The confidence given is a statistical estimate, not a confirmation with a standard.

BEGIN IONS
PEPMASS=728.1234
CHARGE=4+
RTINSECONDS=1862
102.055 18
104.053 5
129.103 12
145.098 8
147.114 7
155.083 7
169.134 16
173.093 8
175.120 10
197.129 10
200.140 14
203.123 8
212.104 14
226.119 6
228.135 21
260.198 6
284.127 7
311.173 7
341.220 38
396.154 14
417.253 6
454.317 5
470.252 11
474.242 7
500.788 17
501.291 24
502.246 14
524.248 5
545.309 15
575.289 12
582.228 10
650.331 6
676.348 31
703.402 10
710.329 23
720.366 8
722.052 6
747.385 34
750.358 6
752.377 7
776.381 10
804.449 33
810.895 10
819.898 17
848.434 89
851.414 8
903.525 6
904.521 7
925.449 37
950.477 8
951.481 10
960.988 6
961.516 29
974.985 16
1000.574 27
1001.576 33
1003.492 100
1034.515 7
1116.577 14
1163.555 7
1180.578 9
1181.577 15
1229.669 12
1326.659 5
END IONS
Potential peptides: {"VMDKTPFKEYSPQSPNVITAMQLER": "almost certain"}
Mods: none
Molecular formula: C128H205N33O40S2
Calculated mass: 2908.4463 Da
Mass error: +6.2 ppm
Bond coverage: 13 of 24
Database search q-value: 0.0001
Protein match: Heterodisulfide reductase subunit A (SAMN02745219_03294, A0A1M6M178)
Peaks accounted for: y1 (175.120); y3 (417.253); y4 (545.309); y5 (676.348); y6 (747.385); y7 (848.434); y8 (961.516); b4 (474.242); b5 (575.289); b11 (1326.659); b13^2+ (776.381); b14^2+ (819.898); b16^2+ (925.449); b17^2+ (974.985); b17^3+ (650.331); b14-H2O^2+ (810.895); a2 (203.123); int(PNV) (311.173); int(PQSPN) (524.248); E immonium (102.055); M immonium (104.053)

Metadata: The specimen is from Desulfofundulus sp. TPOSR. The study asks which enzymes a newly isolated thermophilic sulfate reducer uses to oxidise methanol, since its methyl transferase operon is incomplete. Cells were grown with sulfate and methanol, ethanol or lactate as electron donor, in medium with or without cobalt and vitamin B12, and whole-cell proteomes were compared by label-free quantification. Experimental condition: strain: TPOSR (DSM 110707); genome: GCF_011393055.1; material: cells; treatment: lactate (20 mM) as electron donor; time: mid-exponential phase. The digest was prepared with trypsin. The measurements used Orbitrap Exploris 480 as the mass spectrometer and HCD for fragmentation.